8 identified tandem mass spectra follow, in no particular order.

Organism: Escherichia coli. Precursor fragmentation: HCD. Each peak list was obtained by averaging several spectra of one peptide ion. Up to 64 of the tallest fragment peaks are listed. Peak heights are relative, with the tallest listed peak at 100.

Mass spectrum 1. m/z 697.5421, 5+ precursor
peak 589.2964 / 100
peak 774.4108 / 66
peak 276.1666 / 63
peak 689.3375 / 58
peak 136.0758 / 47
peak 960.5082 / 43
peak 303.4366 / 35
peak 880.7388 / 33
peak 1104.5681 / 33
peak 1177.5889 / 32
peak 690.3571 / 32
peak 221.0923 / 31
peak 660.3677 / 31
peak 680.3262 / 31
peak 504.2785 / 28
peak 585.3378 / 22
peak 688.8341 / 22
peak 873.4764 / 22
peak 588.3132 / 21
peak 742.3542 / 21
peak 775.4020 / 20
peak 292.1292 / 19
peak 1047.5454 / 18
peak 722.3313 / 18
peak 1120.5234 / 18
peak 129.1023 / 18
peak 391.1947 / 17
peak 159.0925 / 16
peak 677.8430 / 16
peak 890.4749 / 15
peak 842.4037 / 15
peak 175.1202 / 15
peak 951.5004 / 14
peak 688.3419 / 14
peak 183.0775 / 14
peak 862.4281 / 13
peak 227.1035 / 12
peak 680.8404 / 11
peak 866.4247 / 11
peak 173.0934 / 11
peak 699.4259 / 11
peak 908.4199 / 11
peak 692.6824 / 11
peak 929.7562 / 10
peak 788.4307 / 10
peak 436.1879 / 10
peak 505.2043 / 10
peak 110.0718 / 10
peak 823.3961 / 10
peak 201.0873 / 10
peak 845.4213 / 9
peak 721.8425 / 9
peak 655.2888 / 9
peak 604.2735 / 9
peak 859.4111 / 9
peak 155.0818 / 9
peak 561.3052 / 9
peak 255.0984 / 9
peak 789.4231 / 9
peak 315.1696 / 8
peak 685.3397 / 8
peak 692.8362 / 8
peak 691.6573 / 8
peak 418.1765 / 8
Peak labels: 175.1202 = y1, 276.1666 = y2, 391.1947 = y3, 504.2785 = y4, 660.3677 = y6, 774.4108 = y7, 873.4764 = y8, 960.5082 = y9, 1047.5454 = y10, 1104.5681 = y11, 585.3378 = y5-H2O, 689.3375 = y14-H2O 2+, 292.1292 = YGA internal, 110.0718 = immonium H, 136.0758 = immonium Y, 775.4020 = y7 M+1
Peptide candidates:
- FTN(+0.98)DSELYHGN(+0.98)RVPFVPLYGAGSSVNGVIDTR	90%

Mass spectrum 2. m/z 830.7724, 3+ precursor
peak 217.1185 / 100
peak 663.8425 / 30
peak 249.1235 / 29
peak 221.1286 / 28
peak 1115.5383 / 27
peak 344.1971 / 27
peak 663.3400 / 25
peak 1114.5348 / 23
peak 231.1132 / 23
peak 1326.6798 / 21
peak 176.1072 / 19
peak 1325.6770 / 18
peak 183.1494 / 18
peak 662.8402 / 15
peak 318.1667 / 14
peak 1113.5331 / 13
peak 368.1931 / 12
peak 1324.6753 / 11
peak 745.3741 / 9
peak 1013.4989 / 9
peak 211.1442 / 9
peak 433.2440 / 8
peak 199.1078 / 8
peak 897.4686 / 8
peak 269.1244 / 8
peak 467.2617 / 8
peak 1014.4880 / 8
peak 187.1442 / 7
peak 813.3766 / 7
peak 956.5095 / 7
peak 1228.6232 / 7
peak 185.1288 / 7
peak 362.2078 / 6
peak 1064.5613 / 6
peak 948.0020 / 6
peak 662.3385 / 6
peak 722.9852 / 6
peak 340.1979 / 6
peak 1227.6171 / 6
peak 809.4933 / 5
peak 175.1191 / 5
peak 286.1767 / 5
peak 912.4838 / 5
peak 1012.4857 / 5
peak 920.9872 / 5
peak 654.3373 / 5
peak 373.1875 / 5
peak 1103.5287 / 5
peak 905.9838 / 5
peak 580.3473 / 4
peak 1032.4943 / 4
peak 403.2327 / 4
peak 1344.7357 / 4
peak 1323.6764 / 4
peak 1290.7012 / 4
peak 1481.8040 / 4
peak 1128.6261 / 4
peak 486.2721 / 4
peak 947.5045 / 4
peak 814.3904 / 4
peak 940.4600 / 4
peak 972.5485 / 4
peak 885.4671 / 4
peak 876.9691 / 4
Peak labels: 217.1185 = y2, 318.1667 = y3, 1481.8040 = y14, 876.9691 = y17 2+, 249.1235 = b2, 362.2078 = b3, 433.2440 = b4, 199.1078 = y2-H2O, 231.1132 = b2-H2O, 344.1971 = b3-H2O, 486.2721 = b5-H2O, 221.1286 = a2, 269.1244 = PGN internal, 286.1767 = TIA internal, 368.1931 = PGNV internal, 467.2617 = PGNVV internal, 580.3473 = PGNVVL internal
Peptide candidates:
- FTIAASFGN(+0.98)VHGVYKPGNVVLTPT	90%

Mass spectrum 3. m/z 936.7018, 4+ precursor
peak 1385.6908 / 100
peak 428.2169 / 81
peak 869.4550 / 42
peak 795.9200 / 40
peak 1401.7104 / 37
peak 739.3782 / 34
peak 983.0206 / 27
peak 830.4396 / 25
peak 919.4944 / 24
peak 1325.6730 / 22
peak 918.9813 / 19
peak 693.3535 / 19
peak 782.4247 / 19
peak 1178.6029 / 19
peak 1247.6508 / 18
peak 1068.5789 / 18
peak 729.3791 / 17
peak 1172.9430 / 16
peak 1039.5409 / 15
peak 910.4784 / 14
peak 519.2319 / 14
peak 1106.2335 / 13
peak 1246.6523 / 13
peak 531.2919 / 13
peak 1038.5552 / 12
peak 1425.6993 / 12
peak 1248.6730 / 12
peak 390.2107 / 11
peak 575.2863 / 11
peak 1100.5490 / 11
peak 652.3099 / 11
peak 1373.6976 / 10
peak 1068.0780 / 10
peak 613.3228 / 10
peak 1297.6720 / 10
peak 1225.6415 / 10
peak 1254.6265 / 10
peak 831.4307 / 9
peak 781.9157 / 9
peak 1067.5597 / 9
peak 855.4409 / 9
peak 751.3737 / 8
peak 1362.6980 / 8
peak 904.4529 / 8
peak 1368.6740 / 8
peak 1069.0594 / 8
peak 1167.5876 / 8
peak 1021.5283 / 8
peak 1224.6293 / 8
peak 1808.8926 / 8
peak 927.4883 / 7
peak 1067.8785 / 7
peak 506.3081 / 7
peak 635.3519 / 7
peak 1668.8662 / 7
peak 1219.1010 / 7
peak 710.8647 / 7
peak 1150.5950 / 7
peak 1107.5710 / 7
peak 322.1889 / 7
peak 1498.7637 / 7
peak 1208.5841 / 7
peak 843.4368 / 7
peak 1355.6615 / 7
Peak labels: 322.1889 = y2, 506.3081 = y4, 635.3519 = y5, 782.4247 = y6, 910.4784 = y7, 1038.5552 = y8, 1224.6293 = y9, 1425.6993 = y11, 904.4529 = y14 2+, 1107.5710 = b10, 1178.6029 = b11, 1325.6730 = b12, 1021.5283 = y8-NH3, 855.4409 = b8-H2O, 1150.5950 = a11, 1297.6720 = a12, 1225.6415 = y9 M+1
Peptide candidates:
- FASSRPNIFSAFPDNGPMPWVSNWQQFEALFR	90%

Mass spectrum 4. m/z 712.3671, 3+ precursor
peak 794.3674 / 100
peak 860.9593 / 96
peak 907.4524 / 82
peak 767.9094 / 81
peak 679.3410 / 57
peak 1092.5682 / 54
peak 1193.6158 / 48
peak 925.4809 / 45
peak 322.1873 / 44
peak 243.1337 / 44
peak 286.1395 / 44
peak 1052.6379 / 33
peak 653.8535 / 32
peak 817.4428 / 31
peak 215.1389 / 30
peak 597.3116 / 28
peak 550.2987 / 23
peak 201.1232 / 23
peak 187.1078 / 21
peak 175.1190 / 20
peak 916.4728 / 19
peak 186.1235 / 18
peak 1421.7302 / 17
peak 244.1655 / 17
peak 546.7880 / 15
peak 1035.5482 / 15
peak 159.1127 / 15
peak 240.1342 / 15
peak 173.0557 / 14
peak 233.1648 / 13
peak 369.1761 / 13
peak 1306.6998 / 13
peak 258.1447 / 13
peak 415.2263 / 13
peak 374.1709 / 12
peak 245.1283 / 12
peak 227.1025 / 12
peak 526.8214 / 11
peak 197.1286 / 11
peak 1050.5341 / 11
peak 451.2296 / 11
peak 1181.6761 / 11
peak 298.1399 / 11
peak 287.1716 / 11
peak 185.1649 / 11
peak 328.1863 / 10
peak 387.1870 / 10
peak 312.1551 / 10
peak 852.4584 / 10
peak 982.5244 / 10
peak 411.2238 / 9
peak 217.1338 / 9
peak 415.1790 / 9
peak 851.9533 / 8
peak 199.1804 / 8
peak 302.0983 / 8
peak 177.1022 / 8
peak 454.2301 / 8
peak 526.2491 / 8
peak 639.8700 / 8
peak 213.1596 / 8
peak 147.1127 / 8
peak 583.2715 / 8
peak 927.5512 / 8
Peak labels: 175.1190 = y1, 322.1873 = y2, 451.2296 = y3, 550.2987 = y4, 679.3410 = y5, 794.3674 = y6, 907.4524 = y7, 454.2301 = y7 2+, 1035.5482 = y8, 1092.5682 = y9, 546.7880 = y9 2+, 1193.6158 = y10, 597.3116 = y10 2+, 1306.6998 = y11, 653.8535 = y11 2+, 1421.7302 = y12, 767.9094 = y13 2+, 817.4428 = y14 2+, 860.9593 = y15 2+, 925.4809 = y16 2+, 173.0557 = b2, 286.1395 = b3, 415.1790 = b4, 851.9533 = y15-H2O 2+, 916.4728 = y16-H2O 2+, 583.2715 = b6-H2O, 258.1447 = a3, 387.1870 = a4, 159.1127 = SV-CO internal, 185.1649 = VL-CO internal, 186.1235 = GK internal, 187.1078 = SV internal, 197.1286 = LT-H2O internal, 213.1596 = VL internal, 215.1389 = LT internal, 243.1337 = LE internal, 287.1716 = TGK internal, 328.1863 = VLD internal, 852.4584 = y15-H2O 2+ M+1
Peptide candidates:
- GDLESVLDLTGKLN(+0.98)EVEFR	99%

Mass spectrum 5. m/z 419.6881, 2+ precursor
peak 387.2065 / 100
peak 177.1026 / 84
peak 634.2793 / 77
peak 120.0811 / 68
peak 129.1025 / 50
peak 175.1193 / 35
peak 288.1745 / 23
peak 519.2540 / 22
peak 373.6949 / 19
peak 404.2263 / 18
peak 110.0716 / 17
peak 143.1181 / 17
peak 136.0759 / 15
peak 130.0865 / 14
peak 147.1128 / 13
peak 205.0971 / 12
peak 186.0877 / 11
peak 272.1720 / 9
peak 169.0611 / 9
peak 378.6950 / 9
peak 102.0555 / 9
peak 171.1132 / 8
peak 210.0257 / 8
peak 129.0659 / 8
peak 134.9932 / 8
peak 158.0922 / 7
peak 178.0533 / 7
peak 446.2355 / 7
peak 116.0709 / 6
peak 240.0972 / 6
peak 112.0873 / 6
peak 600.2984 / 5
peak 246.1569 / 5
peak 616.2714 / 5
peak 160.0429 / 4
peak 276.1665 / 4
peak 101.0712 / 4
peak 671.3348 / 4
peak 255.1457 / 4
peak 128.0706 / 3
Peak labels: 175.1193 = y1, 276.1665 = y2, 404.2263 = y3, 519.2540 = y4, 634.2793 = y5, 205.0971 = b2, 158.0922 = y1-NH3, 616.2714 = y5-H2O, 177.1026 = a2, 101.0712 = immonium Q, 112.0873 = immonium R-NH3, 120.0811 = immonium F
Peptide candidates:
- GFDDQTR	99%

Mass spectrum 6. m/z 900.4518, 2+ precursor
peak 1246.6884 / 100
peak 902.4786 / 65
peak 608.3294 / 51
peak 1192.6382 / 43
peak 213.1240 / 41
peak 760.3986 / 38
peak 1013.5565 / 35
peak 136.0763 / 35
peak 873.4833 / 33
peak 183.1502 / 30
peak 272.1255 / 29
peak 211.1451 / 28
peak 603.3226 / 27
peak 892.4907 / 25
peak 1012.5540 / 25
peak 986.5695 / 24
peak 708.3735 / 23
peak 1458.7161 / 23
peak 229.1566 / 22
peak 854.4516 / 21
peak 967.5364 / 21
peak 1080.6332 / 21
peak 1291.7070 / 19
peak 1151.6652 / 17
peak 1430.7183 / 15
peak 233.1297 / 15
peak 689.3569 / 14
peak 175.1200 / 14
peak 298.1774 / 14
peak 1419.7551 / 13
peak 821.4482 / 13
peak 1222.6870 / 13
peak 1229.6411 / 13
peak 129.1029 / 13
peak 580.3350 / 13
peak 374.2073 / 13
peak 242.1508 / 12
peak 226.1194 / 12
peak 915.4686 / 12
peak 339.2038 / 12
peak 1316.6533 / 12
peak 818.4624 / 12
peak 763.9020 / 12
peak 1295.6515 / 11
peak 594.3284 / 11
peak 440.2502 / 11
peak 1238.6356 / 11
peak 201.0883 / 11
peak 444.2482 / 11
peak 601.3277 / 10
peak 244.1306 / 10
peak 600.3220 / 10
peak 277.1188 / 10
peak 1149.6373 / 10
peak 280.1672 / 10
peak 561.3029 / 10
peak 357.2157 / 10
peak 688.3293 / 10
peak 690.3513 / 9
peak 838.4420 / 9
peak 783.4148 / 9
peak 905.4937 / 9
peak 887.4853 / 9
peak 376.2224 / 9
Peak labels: 175.1200 = y1, 689.3569 = y6, 760.3986 = y7, 873.4833 = y8, 986.5695 = y9, 1149.6373 = y10, 1246.6884 = y11, 374.2073 = PYL internal, 136.0763 = immonium Y, 690.3513 = y6 M+1
Peptide candidates:
- FADGYPYLLANEASLR	90%

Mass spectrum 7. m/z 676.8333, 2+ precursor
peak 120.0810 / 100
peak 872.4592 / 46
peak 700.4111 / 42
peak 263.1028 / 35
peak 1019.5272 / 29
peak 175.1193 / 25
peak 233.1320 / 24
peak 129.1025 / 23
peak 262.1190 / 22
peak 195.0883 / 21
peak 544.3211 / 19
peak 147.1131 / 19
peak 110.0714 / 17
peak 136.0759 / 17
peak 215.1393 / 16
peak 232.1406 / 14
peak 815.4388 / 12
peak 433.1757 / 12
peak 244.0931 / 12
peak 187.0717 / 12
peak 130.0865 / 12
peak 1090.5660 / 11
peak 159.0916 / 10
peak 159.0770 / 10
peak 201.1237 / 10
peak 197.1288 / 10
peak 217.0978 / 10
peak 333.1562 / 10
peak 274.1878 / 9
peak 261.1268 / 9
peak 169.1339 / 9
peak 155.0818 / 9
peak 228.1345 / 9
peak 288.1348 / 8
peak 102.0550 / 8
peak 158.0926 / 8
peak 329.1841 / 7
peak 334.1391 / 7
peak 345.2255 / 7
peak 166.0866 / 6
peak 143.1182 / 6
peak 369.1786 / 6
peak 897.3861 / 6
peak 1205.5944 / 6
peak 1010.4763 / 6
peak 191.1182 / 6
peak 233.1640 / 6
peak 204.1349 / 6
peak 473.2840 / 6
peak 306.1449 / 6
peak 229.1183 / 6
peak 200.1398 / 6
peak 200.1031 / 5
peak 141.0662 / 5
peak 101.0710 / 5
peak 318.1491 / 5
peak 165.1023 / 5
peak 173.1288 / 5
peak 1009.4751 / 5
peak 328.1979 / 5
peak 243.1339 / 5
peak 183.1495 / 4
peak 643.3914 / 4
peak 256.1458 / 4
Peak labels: 175.1193 = y1, 232.1406 = y2, 345.2255 = y3, 473.2840 = y4, 544.3211 = y5, 643.3914 = y6, 700.4111 = y7, 815.4388 = y8, 872.4592 = y9, 1019.5272 = y10, 1090.5660 = y11, 1205.5944 = y12, 263.1028 = b2, 334.1391 = b3, 158.0926 = y1-NH3, 328.1979 = y3-NH3, 306.1449 = a3, 159.0770 = N(+0.98)A-CO internal, 187.0717 = N(+0.98)A internal, 200.1031 = AQ internal, 228.1345 = GVA internal, 101.0710 = immonium Q, 120.0810 = immonium F
Peptide candidates:
- FN(+0.98)AFGDGVAQLGR	99%

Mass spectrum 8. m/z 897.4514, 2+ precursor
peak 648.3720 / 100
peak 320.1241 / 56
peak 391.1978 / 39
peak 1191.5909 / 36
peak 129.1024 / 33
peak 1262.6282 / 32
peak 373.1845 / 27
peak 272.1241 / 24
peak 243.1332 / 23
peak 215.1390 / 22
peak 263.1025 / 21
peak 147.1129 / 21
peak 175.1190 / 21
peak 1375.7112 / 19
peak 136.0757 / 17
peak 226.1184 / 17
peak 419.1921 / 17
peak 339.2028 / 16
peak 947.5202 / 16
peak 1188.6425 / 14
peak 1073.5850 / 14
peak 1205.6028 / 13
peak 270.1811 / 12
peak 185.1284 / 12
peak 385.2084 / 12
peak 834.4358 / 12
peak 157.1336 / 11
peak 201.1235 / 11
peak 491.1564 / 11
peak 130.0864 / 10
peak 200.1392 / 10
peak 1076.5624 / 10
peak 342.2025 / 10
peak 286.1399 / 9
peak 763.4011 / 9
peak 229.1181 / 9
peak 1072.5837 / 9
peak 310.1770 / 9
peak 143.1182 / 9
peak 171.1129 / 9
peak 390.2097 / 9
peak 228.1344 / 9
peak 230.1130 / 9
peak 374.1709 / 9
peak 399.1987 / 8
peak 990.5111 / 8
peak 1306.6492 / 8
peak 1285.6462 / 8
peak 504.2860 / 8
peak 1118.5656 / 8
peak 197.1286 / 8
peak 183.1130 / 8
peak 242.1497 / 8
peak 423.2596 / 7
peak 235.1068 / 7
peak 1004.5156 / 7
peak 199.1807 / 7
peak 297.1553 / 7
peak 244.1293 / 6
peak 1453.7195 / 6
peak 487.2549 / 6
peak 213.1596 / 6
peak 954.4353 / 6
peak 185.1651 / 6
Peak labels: 147.1129 = y1, 310.1770 = y2, 423.2596 = y3, 648.3720 = y5, 763.4011 = y6, 834.4358 = y7, 947.5202 = y8, 1076.5624 = y9, 1191.5909 = y10, 1262.6282 = y11, 1375.7112 = y12, 263.1025 = b2, 320.1241 = b3, 419.1921 = b4, 129.1024 = y1-H2O, 130.0864 = y1-NH3, 235.1068 = a2, 391.1978 = a4, 157.1336 = LA-CO internal, 185.1284 = LA internal, 185.1651 = VL-CO internal, 213.1596 = VL internal, 215.1390 = EL-CO internal, 226.1184 = PQ internal, 242.1497 = QL internal, 243.1332 = EL internal, 270.1811 = GVL internal, 272.1241 = DGV internal, 339.2028 = PQL internal, 385.2084 = DGVL internal, 136.0757 = immonium Y
Peptide candidates:
- FDGVLAN(+0.98)ELADPQLYK	99%